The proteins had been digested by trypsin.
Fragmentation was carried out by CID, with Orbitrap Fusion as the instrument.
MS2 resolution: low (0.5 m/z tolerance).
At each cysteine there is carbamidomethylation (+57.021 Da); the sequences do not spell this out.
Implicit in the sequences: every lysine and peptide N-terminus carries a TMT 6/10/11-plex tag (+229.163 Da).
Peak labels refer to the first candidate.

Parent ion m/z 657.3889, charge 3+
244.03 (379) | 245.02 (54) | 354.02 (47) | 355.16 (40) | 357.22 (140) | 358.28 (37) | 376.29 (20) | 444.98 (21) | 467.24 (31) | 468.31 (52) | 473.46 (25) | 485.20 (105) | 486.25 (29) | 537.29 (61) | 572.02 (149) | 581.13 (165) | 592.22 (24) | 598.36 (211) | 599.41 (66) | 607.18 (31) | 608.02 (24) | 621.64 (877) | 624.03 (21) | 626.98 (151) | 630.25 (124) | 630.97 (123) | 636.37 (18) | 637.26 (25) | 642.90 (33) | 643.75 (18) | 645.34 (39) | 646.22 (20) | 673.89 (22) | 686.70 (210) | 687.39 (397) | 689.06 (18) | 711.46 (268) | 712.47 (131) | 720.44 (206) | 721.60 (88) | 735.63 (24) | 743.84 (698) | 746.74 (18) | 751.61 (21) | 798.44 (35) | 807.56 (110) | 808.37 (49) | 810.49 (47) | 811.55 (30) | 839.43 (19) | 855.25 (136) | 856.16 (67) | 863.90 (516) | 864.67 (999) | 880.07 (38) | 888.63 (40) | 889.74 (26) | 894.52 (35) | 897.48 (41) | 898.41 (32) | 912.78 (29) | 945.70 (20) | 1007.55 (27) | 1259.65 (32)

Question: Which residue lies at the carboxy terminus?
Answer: Glutamine, symbol Q.

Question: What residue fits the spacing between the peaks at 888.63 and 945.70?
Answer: The peaks are 57.07 apart, matching glycine (G) with residue mass 57.02.

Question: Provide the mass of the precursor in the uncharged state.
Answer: Evaluating 3 × (m/z − 1.00728) gives 1969.145 Da.

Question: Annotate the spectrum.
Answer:
y2	244.03
y3	357.22
y3 isotope	358.28
y4-H2O	467.24
y4-NH3	468.31
y4	485.20
y4 isotope	486.25
b8++	537.29
b9-H2O++	572.02
b9++	581.13
y5	598.36
y5 isotope	599.41
b10-H2O++	621.64
b10++	630.25
b11++	687.39
y6	711.46
y6 isotope	712.47
b4	720.44
b4 isotope	721.60
b12++	743.84
b13-H2O++	798.44
b13++	807.56
y7	810.49
y7 isotope	811.55
b14-H2O++	855.25
b14++	863.90
b6	888.63
b6 isotope	889.74
y8	897.48
b15++	912.78
b7	945.70
y9-H2O	1007.55
b10	1259.65

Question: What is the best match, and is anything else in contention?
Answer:
  ITYLPAGQSVLLQLPQ - high